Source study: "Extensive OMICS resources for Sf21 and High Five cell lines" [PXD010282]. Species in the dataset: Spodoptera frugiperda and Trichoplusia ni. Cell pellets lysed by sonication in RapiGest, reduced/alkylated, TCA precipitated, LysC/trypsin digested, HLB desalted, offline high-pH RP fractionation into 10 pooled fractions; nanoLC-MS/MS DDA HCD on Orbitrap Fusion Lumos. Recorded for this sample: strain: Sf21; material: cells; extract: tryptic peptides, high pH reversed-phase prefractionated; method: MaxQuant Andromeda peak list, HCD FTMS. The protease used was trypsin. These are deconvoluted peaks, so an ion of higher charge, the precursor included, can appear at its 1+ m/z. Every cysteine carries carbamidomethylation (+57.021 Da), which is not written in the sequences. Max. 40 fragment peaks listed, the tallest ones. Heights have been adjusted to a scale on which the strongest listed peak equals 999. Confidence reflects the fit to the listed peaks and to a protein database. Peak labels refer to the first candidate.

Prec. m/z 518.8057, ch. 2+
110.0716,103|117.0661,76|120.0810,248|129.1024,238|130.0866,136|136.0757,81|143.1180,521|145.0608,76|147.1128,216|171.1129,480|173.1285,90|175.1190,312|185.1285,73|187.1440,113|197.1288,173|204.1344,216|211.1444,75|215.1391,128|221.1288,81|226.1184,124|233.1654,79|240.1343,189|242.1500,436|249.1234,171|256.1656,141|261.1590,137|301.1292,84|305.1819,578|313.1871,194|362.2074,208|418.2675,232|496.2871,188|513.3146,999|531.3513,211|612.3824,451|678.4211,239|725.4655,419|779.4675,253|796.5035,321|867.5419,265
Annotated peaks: {"a2": 117.0661, "imm F": 120.0810, "y1-H2O": 129.1024, "y1-NH3": 130.0866, "b2": 145.0608, "y1": 147.1128, "y2": 204.1344, "b3-H2O": 240.1343, "y3": 305.1819, "internal-LTF": 362.2074, "y4": 418.2675, "y5": 531.3513, "y6": 678.4211, "y7": 779.4675}
ID: GSLTFLITGK
Est. probability: 99%
Modifications: none
Precursor mass error: +0.4 ppm
Share of listed intensity explained: 33%
Observed mass: 1035.597 Da